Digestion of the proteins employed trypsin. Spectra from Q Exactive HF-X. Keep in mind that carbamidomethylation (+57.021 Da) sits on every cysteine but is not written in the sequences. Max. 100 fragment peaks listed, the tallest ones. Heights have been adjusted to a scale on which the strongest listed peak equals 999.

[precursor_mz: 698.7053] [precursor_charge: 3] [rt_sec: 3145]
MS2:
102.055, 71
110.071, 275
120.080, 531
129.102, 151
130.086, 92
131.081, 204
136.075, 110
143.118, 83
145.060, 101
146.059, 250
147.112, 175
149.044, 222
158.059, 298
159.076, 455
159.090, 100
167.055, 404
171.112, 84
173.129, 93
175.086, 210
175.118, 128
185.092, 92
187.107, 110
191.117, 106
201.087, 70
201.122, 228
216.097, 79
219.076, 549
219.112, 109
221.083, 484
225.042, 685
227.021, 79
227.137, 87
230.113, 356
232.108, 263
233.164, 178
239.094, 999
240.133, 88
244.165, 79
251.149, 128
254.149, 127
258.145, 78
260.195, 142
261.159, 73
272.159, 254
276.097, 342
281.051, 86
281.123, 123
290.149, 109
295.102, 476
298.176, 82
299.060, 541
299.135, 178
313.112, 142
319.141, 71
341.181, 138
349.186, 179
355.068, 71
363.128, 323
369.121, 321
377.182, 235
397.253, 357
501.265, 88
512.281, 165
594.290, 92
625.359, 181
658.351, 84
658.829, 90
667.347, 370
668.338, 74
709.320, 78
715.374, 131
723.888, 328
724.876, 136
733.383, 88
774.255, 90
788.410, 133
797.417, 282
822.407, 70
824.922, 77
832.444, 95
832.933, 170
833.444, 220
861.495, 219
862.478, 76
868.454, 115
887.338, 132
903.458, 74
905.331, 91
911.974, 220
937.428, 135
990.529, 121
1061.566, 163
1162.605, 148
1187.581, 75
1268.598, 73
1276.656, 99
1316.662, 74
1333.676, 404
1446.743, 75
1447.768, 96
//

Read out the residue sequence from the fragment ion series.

Since the precursor at m/z 698.7053 has charge 3+, its neutral mass is 2093.094 Da.

From a start of water plus a proton (19.018), the y ions read from the C-terminal end:
y1 147.112: +128.094 = K
y2 260.195: +113.083 = L/I
y3 397.253: +137.058 = H
y4 512.281: +115.028 = D
y5 625.359: +113.078 = L/I
y7 861.495: +236.136 = possibly H + V
y8 990.529: +129.034 = E
y9 1061.566: +71.037 = A
y10 1162.605: +101.039 = T
y11 1276.656: +114.051 = N
y12 1333.676: +57.020 = G
y13 1446.743: +113.067 = L/I
Subtracting the last y ion from MH+: 647.36 = a stretch of undetermined residues

The b series is read from the N-terminus and starts from a proton (1.007):
b2 159.076: +158.069 = possibly A + S, or G + T
b3 272.159: +113.083 = L/I
b? 501.265: +229.106 = possibly Q + T

From b 501.265, y 1446.743 and the neutral mass: 147.10 = F

Combined: <gap 158.069>L<gap 229.106>FLGNTAE<gap 236.136>LDHLK. These steps give only the mass of each gap. L = Leu or Ile.

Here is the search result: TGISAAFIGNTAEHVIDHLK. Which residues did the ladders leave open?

158.069 = TG (calculated 158.069)
229.106 = SAA (calculated 229.106)
236.136 = HV (calculated 236.127)
Calculated mass 2093.091 Da; observed 2093.094 Da.

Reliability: almost certain
Fragment matches:
147.112  y_1 +K
260.195  y_2 +L
397.253  y_3 +H
512.281  y_4 +D
625.359  y_5 +I
861.495  y_7 +HV
990.529  y_8 +E
1061.566  y_9 +A
1162.605  y_10 +T
1276.656  y_11 +N
1333.676  y_12 +G
667.347  y_12 2+
1446.743  y_13 +I
723.888  y_13 2+
797.417  y_14 2+ +F
832.933  y_15 2+ +A
868.454  y_16 2+ +A
911.974  y_17 2+ +S
159.076  b_2 +TG
272.159  b_3 +I
501.265  b_6 +SAA
129.102  y_1-H2O
130.086  y_1-NH3
1316.662  y_12-NH3
658.829  y_12-NH3 2+
715.374  y_13-NH3 2+
788.410  y_14-H2O 2+
903.458  y_17-NH3 2+
254.149  b_3-H2O
341.181  b_4-H2O
131.081  a_2
244.165  a_3
230.113  internal SAA
240.133  internal GIS-H2O
258.145  internal GIS
290.149  internal AAF
377.182  internal SAAF
102.055  immonium E
110.071  immonium H
120.080  immonium F